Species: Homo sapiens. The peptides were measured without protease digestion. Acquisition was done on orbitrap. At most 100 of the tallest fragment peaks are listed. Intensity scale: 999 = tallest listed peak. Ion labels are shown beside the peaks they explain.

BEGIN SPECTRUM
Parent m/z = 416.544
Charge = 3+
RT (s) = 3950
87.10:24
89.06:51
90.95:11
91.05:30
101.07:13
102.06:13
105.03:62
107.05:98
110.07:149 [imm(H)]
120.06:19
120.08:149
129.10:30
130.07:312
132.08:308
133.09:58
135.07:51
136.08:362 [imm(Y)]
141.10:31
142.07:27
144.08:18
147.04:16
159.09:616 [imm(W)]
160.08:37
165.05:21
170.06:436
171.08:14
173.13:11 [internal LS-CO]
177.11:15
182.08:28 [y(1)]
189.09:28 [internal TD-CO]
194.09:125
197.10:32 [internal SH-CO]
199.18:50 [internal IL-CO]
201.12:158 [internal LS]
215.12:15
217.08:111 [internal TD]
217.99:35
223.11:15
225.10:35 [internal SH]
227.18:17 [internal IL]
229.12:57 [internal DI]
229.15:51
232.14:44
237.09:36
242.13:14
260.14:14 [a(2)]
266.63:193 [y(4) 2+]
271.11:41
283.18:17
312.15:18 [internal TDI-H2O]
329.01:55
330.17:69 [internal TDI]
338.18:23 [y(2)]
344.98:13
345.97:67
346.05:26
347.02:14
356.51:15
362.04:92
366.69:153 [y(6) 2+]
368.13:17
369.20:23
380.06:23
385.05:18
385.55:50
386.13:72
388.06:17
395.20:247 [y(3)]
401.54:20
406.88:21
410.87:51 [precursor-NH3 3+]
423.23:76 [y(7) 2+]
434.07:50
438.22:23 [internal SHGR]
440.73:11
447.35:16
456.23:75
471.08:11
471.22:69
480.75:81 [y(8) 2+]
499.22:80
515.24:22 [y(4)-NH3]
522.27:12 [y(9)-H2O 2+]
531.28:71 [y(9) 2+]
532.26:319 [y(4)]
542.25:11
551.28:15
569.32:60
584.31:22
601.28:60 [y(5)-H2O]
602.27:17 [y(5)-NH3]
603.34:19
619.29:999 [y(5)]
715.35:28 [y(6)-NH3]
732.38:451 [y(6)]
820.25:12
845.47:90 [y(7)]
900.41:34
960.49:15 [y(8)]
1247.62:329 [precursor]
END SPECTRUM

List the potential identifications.
* WTDILSHGRY: 0.99